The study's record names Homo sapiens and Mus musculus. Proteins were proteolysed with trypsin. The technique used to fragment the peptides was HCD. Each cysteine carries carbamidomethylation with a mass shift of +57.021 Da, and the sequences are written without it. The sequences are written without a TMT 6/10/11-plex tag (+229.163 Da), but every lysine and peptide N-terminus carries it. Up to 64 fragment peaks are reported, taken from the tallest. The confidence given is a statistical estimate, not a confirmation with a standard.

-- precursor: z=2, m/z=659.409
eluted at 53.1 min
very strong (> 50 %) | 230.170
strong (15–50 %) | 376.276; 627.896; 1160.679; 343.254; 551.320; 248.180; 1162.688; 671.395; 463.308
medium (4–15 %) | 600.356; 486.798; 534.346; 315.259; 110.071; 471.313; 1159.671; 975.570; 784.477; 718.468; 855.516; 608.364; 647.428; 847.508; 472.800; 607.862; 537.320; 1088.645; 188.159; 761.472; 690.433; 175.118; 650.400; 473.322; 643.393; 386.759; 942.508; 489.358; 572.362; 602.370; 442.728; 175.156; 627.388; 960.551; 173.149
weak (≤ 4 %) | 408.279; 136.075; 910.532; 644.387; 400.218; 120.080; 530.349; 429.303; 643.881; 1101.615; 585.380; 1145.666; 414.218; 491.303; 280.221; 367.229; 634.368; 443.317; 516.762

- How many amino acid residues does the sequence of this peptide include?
  The peptide has 8 residues.

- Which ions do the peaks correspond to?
  376.276 y_1 +K | 463.308 y_2 +S | 534.346 y_3 +A | 647.428 y_4 +L | 718.468 y_5 +A | 847.508 y_6 +E | 975.570 y_7 +Q | 343.254 b_1 +L | 471.313 b_2 +Q | 600.356 b_3 +E | 671.395 b_4 +A | 784.477 b_5 +L | 855.516 b_6 +A | 315.259 a_1 | 443.317 a_2 | 572.362 a_3 | 650.400 prec-H2O++ | 230.170 tag ion

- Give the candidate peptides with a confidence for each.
  1. LQEALASK, probability 99%

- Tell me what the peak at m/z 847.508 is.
  The m/z 847.508 peak is y_6, meaning the last 6 residues (EALASK), charge 1+.

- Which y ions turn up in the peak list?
  y1, y2, y3, y4, y5, y6 and y7.

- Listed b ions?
  b1, b2, b3, b4, b5 and b6.